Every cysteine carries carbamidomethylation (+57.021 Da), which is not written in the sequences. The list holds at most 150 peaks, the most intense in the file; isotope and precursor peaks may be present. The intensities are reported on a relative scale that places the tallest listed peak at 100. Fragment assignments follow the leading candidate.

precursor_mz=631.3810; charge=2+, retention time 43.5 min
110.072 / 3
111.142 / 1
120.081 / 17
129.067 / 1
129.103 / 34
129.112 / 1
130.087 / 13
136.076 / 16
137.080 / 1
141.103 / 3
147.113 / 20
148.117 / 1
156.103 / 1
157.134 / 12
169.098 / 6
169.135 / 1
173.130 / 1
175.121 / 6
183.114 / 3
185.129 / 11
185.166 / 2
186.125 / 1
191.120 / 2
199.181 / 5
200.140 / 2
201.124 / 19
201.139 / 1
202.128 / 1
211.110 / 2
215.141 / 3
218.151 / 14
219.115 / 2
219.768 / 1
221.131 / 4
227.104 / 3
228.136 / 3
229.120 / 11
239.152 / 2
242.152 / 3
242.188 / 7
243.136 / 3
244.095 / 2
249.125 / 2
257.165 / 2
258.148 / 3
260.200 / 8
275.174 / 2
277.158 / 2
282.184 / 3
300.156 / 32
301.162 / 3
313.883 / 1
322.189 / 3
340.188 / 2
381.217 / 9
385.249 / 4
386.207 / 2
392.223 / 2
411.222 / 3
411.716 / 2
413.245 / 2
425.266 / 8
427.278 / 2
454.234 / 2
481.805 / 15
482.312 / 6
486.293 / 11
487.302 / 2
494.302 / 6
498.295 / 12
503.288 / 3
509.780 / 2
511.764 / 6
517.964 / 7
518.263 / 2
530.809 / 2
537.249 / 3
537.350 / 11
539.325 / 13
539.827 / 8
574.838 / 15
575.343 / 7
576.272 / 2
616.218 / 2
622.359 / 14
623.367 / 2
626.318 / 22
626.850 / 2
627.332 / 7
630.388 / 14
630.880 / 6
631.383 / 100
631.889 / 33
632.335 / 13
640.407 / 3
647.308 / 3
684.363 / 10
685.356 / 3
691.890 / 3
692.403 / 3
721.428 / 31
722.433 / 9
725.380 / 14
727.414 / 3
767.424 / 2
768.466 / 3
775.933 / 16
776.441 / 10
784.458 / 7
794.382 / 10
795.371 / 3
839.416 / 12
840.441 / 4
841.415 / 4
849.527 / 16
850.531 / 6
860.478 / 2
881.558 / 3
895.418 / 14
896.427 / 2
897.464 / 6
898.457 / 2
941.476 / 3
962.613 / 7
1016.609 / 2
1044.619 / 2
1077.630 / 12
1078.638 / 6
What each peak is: [(147.113, "y1"), (218.151, "y2"), (381.217, "y3"), (494.302, "y4"), (622.359, "y5"), (721.428, "y6"), (849.527, "y7"), (425.266, "y7^2"), (962.613, "y8"), (481.805, "y8^2"), (1077.630, "y9"), (539.325, "y9^2"), (574.838, "y10^2"), (185.129, "b2"), (300.156, "b3"), (413.245, "b4"), (640.407, "b6"), (768.466, "b7"), (881.558, "b8"), (1044.619, "b9"), (129.103, "y1-H2O"), (130.087, "y1-NH3"), (200.140, "y2-H2O"), (201.124, "y2-NH3"), (530.809, "y9-NH3^2"), (157.134, "a2"), (385.249, "a4"), (631.383, "precursor^2"), (228.136, "int. VQ"), (229.120, "int. DL"), (242.152, "int. QL"), (242.188, "int. LK"), (277.158, "int. LY"), (136.076, "immonium Y"), (137.080, "immonium Y 13C"), (148.117, "y1 13C"), (202.128, "y2-NH3 13C"), (301.162, "b3 13C"), (539.827, "y9^2 13C"), (575.343, "y10^2 13C"), (623.367, "y5 13C"), (631.889, "precursor^2 13C"), (722.433, "y6 13C"), (850.531, "y7 13C"), (1078.638, "y9 13C")]
Candidate: LADLKVQLYAK - firm, 99%
PTMs: none | Theoretical neutral mass: 1260.7442 Da | Precursor error: +2.6 ppm | Taxon: Homo sapiens | Residues the ladder does not order: none

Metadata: Species: Homo sapiens. Fragmentation type: HCD.